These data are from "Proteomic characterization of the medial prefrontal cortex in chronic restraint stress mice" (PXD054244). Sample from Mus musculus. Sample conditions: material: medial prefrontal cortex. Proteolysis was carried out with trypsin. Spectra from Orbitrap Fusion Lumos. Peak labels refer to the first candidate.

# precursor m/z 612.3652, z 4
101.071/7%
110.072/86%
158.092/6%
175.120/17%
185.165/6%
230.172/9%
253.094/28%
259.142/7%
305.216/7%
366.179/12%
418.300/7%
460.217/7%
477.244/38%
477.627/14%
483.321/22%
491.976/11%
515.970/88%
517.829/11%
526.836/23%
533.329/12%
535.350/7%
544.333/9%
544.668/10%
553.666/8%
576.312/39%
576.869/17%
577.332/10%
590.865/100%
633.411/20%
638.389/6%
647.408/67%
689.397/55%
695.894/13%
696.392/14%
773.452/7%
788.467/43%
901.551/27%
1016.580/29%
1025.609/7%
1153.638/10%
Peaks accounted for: y1 (175.120), y5 (477.244), y6 (576.312), y7 (689.397), y8 (788.467), y9 (901.551), y10 (1016.580), y11 (1153.638), b1 (418.300), b2 (533.329), b3^2 (483.321), b4^2 (526.836), b5^2 (590.865), b6^2 (647.408), b7^3 (477.627), b8^2 (773.452), b8^3 (515.970), b9^3 (553.666), y1-17 (158.092), y2-17 (259.142), y5-17 (460.217), b4-18^2 (517.829), internal-HD (253.094), internal-IHD (366.179), imm Q (101.071), imm H (110.072), tag ion (305.216)
Potential peptides:
- (+304.21)-LDK(+304.21)SQIHDIVLVGGSTR (99%)
Calculated mass: 2445.4201 Da | Error: +4.8 ppm | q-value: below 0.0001